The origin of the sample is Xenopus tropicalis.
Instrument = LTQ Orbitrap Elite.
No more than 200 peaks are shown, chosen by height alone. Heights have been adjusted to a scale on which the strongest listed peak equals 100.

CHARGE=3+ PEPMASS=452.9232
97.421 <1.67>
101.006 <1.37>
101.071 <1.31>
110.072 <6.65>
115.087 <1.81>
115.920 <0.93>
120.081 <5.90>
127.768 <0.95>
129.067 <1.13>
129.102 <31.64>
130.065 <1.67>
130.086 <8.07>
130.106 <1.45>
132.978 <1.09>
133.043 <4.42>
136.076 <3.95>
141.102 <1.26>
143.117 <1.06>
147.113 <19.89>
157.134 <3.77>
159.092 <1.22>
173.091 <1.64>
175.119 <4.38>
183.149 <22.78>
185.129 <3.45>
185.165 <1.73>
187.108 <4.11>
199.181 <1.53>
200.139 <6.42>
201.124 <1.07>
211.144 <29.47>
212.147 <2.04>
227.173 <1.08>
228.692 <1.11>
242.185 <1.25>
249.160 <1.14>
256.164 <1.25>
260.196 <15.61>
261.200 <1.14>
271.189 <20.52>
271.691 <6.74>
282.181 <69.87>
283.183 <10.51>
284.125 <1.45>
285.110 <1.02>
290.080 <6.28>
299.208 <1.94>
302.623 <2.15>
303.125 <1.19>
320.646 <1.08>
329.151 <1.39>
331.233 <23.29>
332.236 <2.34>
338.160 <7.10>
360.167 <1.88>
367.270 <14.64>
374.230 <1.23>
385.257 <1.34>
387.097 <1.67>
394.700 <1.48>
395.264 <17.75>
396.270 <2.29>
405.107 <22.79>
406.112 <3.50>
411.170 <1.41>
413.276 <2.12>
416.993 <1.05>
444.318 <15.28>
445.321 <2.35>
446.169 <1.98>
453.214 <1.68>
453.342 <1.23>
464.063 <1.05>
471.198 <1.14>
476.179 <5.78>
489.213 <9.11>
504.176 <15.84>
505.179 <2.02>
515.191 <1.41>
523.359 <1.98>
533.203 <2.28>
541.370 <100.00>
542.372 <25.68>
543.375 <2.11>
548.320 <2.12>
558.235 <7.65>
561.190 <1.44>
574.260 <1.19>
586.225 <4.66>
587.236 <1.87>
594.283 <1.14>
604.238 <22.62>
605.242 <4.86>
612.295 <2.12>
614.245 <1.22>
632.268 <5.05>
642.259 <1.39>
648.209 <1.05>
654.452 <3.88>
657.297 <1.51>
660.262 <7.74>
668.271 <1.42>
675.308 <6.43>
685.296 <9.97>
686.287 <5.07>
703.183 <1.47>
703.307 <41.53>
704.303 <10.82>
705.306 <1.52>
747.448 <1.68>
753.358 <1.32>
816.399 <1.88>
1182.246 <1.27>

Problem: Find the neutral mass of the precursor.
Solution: The m/z less the proton mass (1.00728), all multiplied by 3, is 1355.748 Da.

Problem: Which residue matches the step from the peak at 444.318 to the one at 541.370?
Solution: The distance between the peaks is 97.052, which fits the residue mass of proline (P), 97.053.

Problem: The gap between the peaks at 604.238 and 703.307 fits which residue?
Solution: Here the gap is 99.069, a match for valine (V) with its residue mass of 99.068.

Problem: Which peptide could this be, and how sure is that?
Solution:
* AKC[+57.0215]EDVIPLALK: confident

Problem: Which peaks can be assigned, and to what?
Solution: y1 (147.113), y2 (260.196), y3 (331.233), y4 (444.318), y5 (541.370), y5^2+ (271.189), y6 (654.452), b2 (200.139), b3 (360.167), b4 (489.213), b5 (604.238), b5^2+ (302.623), b6 (703.307), y1-H2O (129.102), y1-NH3 (130.086), y2-H2O (242.185), b4-H2O (471.198), b5-H2O (586.225), b6-H2O (685.296), b6-NH3 (686.287), a6 (675.308), LA-CO internal (157.134), IP-CO internal (183.149), LA internal (185.129), IP internal (211.144), PLA internal (282.181), C[+57.0215]E internal (290.080), C[+57.0215]ED-H2O internal (387.097), IPLA internal (395.264), C[+57.0215]ED internal (405.107), C[+57.0215]EDV internal (504.176), KC[+57.0215]ED internal (533.203), Imm-C(cam) (133.043), y1-H2O iso1 (130.106), IP internal iso1 (212.147), y2 iso1 (261.200), y5^2+ iso1 (271.691), PLA internal iso1 (283.183), b5^2+ iso1 (303.125), y3 iso1 (332.236), IPLA internal iso1 (396.270), C[+57.0215]ED internal iso1 (406.112), y4 iso1 (445.321), C[+57.0215]EDV internal iso1 (505.179), y5 iso1 (542.372), y5 iso2 (543.375), b5-H2O iso1 (587.236), b5 iso1 (605.242), b6 iso1 (704.303), b6 iso2 (705.306)

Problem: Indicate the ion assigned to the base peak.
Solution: What appears at m/z 541.370 is y5, namely the last 5 residues (PLALK), charge 1+.

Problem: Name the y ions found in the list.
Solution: y1, y2, y3, y4, y5 and y6.

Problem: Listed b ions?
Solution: b2, b3, b4, b5 and b6.

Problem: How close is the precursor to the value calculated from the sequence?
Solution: Error -0.4 ppm vs. calculated m/z 452.9234.